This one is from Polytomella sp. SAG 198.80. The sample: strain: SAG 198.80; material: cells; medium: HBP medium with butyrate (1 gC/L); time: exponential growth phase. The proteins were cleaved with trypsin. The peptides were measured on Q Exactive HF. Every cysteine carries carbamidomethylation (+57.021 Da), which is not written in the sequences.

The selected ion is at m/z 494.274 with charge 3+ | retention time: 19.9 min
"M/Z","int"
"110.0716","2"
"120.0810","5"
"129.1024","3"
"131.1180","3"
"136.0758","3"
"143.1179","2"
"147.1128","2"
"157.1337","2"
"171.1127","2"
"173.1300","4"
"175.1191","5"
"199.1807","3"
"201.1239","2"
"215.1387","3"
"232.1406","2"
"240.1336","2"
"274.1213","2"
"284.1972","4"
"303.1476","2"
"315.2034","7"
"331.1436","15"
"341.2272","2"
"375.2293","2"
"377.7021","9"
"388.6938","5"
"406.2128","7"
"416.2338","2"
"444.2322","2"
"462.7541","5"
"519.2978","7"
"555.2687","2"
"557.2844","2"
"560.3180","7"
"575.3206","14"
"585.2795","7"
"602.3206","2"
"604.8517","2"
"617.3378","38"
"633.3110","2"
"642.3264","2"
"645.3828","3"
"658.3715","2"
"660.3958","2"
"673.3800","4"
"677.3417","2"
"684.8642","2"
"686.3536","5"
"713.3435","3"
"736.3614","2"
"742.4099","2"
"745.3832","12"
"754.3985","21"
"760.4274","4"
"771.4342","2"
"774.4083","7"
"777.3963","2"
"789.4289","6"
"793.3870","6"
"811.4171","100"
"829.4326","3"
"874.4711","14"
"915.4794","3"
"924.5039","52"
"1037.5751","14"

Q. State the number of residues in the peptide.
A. It contains 14 residues.

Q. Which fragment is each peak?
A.
y1+ +R 175.1191
y5+ 560.3180
y6+ +G 617.3378
y7+ +H 754.3985
y7++ 377.7021
y8+ +G 811.4171
y8++ 406.2128
y9+ +I 924.5039
y9++ 462.7541
y10++ +L 519.2978
b2+ +LC 274.1213
b3+ +G 331.1436
b4+ +L 444.2322
a3+ 303.1476
a4+ 416.2338
internal-GL-CO 143.1179
internal-GL 171.1127
internal-TV-CO 173.1300
internal-TV 201.1239
internal-GLL 284.1972
immonium H 110.0716

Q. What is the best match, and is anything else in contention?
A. LCGLLIGHGGQTVR (0.99)

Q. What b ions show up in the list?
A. b2, b3 and b4.

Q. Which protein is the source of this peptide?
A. K Homology domain-containing protein (PPAR00522_LOCUS8358, A0A7S0UXS2, Polytomella parva), residues 127 to 140.

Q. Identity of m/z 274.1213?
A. The peak at m/z 274.1213 is the ion b2+, which here means the first 2 residues (LC), charge 1+.

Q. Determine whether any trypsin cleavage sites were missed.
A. None were missed.